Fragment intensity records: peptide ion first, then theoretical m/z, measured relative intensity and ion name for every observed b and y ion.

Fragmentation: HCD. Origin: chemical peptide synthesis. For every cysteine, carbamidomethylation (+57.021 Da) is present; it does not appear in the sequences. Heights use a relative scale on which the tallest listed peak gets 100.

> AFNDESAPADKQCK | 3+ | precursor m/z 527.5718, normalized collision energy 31
147.113 5 y(1)
219.113 29 b(2)
282.152 1 y(4)²⁺
307.143 8 y(2)
333.156 3 b(3)
423.711 57 y(7)²⁺
435.202 5 y(3)
448.183 2 b(4)
459.229 13 y(8)²⁺
502.745 24 y(9)²⁺
563.297 11 y(4)
567.266 22 y(10)²⁺
624.780 39 y(11)²⁺
678.324 8 y(5)
681.801 100 y(12)²⁺
749.361 7 y(6)
755.336 10 y(13)²⁺
846.414 85 y(7)
917.451 12 y(8)
1004.483 18 y(9)
1133.526 4 y(10)

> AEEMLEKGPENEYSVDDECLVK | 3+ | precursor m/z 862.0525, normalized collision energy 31
147.113 21 y(1)
201.087 100 b(2)
246.181 17 y(2)
330.130 71 b(3)
359.265 11 y(3)
461.170 16 b(4)
519.296 20 y(4)
557.758 2 b(10)²⁺
574.254 11 b(5)
614.282 2 y(10)²⁺
614.779 3 b(11)²⁺
648.339 23 y(5)
679.301 11 b(12)²⁺
703.297 9 b(6)
763.365 26 y(6)
831.392 3 b(7)
848.872 1 y(14)²⁺
877.383 3 y(15)²⁺
878.392 72 y(7)
888.413 9 b(8)
941.430 12 y(16)²⁺
977.461 38 y(8)
985.466 2 b(9)
1005.952 7 y(17)²⁺
1062.494 8 y(18)²⁺
1064.493 68 y(9)
1114.509 7 b(10)
1128.014 6 y(19)²⁺
1192.535 5 y(20)²⁺
1227.556 30 y(10)
1228.551 21 b(11)
1356.599 4 y(11)
1357.594 12 b(12)
1470.642 5 y(12)
1599.684 2 y(13)
1696.737 3 y(14)
1753.759 5 y(15)

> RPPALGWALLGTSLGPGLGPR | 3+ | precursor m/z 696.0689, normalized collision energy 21
175.119 1 y(1)
272.172 3 y(2)
298.679 6 y(6)²⁺
327.190 1 y(7)²⁺
329.193 12 y(3)
383.732 1 y(8)²⁺
422.251 1 b(4)
425.240 9 b(8)²⁺
427.248 2 y(9)²⁺
442.277 2 y(4)
477.772 4 y(10)²⁺
481.782 27 b(9)²⁺
499.299 1 y(5)
506.283 4 y(11)²⁺
535.335 1 b(5)
538.324 30 b(10)²⁺
562.825 5 y(12)²⁺
566.835 16 b(11)²⁺
592.357 2 b(6)
596.352 42 y(6)
617.359 20 b(12)²⁺
619.367 2 y(13)²⁺
653.373 100 y(7)
654.885 1 y(14)²⁺
660.875 12 b(13)²⁺
717.417 16 b(14)²⁺
745.928 25 b(15)²⁺
766.457 23 y(8)
778.436 2 b(7)
794.454 1 b(16)²⁺
822.965 2 b(17)²⁺
849.473 9 b(8)
853.489 14 y(9)
879.507 7 b(18)²⁺
908.017 2 b(19)²⁺
954.537 8 y(10)
956.544 1 b(20)²⁺
962.557 18 b(9)
965.549 1 y(20)²⁺
1011.558 26 y(11)
1075.641 6 b(10)
1124.642 4 y(12)
1132.663 4 b(11)
1233.710 1 b(12)
1237.726 1 y(13)
1320.742 2 b(13)
1433.826 1 b(14)
1490.848 1 b(15)

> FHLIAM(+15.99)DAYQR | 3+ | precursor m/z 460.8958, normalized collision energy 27
175.119 10 y(1)
233.624 3 y(3)²⁺
269.143 1 y(4)²⁺
285.135 18 b(2)
291.674 1 b(5)²⁺
303.178 21 y(2)
326.656 1 y(5)²⁺
365.191 12 b(6)²⁺
398.219 22 b(3)
400.174 3 y(6)²⁺
422.705 13 b(7)²⁺
435.692 1 y(7)²⁺
458.223 1 b(8)²⁺
466.241 100 y(3)
492.234 1 y(8)²⁺
511.303 16 b(4)
537.278 24 y(4)
582.340 42 b(5)
652.305 40 y(5)
729.375 5 b(6)
799.340 2 y(6)
844.402 21 b(7)
870.377 1 y(7)
915.439 3 b(8)
1078.503 1 b(9)

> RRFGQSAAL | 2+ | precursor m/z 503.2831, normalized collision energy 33
132.102 62 y(1)
203.139 80 y(2)
259.153 4 b(4)²⁺
274.176 4 y(3)
313.210 14 b(2)
323.183 18 b(5)²⁺
361.208 3 y(4)
366.699 42 b(6)²⁺
402.217 88 b(7)²⁺
437.736 100 b(8)²⁺
460.278 4 b(3)
517.299 11 b(4)
645.358 5 b(5)
693.357 4 y(7)
803.427 12 b(7)
849.458 9 y(8)
874.464 6 b(8)

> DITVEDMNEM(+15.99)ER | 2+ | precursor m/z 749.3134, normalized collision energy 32
175.119 54 y(1)
229.118 83 b(2)
304.162 11 y(2)
330.166 73 b(3)
429.234 9 b(4)
451.197 15 y(3)
694.282 30 y(5)
825.323 28 y(6)
940.350 52 y(7)
1069.392 100 y(8)
1168.461 23 y(9)
1269.509 21 y(10)